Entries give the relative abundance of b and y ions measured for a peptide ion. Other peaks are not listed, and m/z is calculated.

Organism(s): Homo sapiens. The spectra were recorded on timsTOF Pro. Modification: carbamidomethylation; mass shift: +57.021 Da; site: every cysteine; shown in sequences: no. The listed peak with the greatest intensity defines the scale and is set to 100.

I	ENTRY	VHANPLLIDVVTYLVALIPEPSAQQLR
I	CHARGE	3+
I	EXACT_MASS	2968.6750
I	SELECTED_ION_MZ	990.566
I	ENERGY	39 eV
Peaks
400.225 29 <y7++>
416.262 31 <y3>
422.215 28 <b4>
513.272 35 <y9++>
544.320 19 <y4>
711.409 44 <y13++>
718.401 31 <b13++>
745.436 54 <b7>
774.943 28 <b14++>
799.442 50 <y7>
824.477 44 <b15++>
859.996 71 <b16++>
916.538 40 <b17++>
928.485 24 <y8>
973.080 28 <b18++>
973.547 17 <b9>
1025.537 100 <y9>
1072.615 24 <b10>
1138.621 21 <y10>
1171.683 21 <b11>
1251.706 12 <y11>
1421.811 19 <y13>
1435.811 24 <y26++>

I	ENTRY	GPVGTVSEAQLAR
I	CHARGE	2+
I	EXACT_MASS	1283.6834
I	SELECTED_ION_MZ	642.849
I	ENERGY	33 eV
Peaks
254.150 66 <b3>
359.240 51 <y3>
487.299 69 <y4>
558.336 44 <y5>
687.378 54 <y6>
774.410 100 <y7>
873.479 47 <y8>
926.458 32 <b10>
974.527 45 <y9>
1031.548 59 <y10>
1039.542 5 <b11>
1130.616 59 <y11>

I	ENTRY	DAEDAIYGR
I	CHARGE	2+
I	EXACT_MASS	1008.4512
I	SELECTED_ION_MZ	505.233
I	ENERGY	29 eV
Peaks
316.114 16 <b3>
395.204 26 <y3>
431.141 17 <b4>
508.288 42 <y4>
579.325 28 <y5>
615.262 16 <b6>
694.352 100 <y6>
823.394 59 <y7>
894.432 19 <y8>

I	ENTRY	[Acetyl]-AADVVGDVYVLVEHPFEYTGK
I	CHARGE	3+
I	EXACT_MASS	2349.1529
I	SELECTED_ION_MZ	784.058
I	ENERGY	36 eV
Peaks
300.119 100 <b3>
498.256 32 <b5>
709.869 50 <y12++>
841.409 38 <y7>
978.468 36 <y8>
1206.579 27 <y10>

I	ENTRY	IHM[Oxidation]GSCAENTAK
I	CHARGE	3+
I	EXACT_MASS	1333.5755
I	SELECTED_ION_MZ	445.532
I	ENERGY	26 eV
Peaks
271.623 72 <b5++>
433.241 91 <y4>
542.239 69 <b5>
562.283 100 <y5>
633.320 74 <y6>
702.270 59 <b6>
793.351 60 <y7>

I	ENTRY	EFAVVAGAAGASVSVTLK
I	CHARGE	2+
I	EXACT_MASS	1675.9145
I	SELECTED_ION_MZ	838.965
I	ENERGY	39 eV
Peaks
348.155 92 <b3>
361.245 95 <y3>
447.224 66 <b4>
546.292 61 <b5>
547.345 100 <y5>
617.329 53 <b6>
733.445 26 <y7>
804.483 56 <y8>
816.425 88 <b9>
861.504 55 <y9>
873.446 56 <b10>
1060.600 29 <y12>
1131.637 60 <y13>
1230.705 63 <y14>

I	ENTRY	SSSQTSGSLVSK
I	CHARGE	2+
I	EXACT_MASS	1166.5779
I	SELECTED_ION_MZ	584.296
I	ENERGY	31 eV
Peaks
234.145 94 <y2>
333.213 91 <y3>
491.210 66 <b5>
533.329 54 <y5>
590.351 61 <y6>
677.383 56 <y7>
778.430 100 <y8>
906.489 65 <y9>
993.521 38 <y10>

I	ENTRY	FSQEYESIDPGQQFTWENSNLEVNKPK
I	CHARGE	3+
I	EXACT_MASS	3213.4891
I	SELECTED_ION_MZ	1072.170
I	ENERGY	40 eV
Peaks
363.166 86 <b3>
492.209 57 <b4>
571.812 100 <y10++>
655.272 42 <b5>
984.431 60 <b8>
1058.526 54 <y18++>
1099.458 43 <b9>
1116.040 9 <y19++>
1142.616 77 <y10>
1172.582 36 <y20++>
1216.098 51 <y21++>
1426.672 52 <y24++>

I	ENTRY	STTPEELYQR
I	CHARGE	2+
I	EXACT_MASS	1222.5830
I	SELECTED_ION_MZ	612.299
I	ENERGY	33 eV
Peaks
466.241 100 <y3>
579.325 61 <y4>
708.367 33 <y5>
837.410 30 <y6>
934.463 16 <y7>
1035.510 36 <y8>

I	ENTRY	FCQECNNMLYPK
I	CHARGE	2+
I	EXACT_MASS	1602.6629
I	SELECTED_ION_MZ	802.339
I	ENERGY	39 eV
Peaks
520.313 78 <y4>
565.208 100 <b4>
765.396 67 <y6>
879.439 99 <y7>
1039.470 65 <y8>
1084.365 56 <b8>
1296.571 77 <y10>

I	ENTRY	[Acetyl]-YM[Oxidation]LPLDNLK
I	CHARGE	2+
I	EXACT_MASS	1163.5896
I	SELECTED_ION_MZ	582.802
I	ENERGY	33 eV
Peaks
260.197 47 <y2>
374.240 38 <y3>
489.267 60 <y4>
563.253 77 <b4>
602.351 80 <y5>
676.337 100 <b5>
791.364 68 <b6>
812.488 8 <y7>
905.407 37 <b7>
1018.491 22 <b8>

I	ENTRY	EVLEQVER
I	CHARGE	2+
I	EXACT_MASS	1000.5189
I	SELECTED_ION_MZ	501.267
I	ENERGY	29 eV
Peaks
403.230 30 <y3>
471.245 49 <b4>
531.289 100 <y4>
660.331 75 <y5>
773.415 90 <y6>
872.484 23 <y7>

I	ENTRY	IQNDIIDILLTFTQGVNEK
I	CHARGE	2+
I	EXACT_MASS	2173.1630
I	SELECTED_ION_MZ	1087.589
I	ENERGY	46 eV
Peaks
242.150 72 <b2>
390.198 76 <y3>
471.220 47 <b4>
489.267 10 <y4>
546.288 100 <y5>
584.304 43 <b5>
697.388 92 <b6>
775.394 61 <y7>
812.415 83 <b7>
922.463 17 <y8>
925.499 69 <b8>
1023.511 21 <y9>
1038.583 62 <b9>
1136.595 40 <y10>
1151.667 59 <b10>
1249.679 23 <y11>
1477.790 44 <y13>
1685.911 22 <b15>

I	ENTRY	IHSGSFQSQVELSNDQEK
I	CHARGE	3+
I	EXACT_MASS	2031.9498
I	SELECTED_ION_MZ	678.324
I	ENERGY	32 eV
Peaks
276.155 36 <y2>
379.185 100 <b7++>
395.204 35 <b4>
417.204 41 <y7++>
422.701 35 <b8++>
482.236 36 <b5>
519.241 30 <y4>
600.786 32 <b11++>
629.304 31 <b6>
633.284 25 <y5>
700.844 27 <b13++>
720.316 92 <y6>
757.363 30 <b7>
815.379 34 <b15++>
833.400 34 <y7>
844.395 27 <b8>
962.443 68 <y8>
972.453 34 <b9>
1061.511 35 <y9>
1071.522 25 <b10>
1200.564 29 <b11>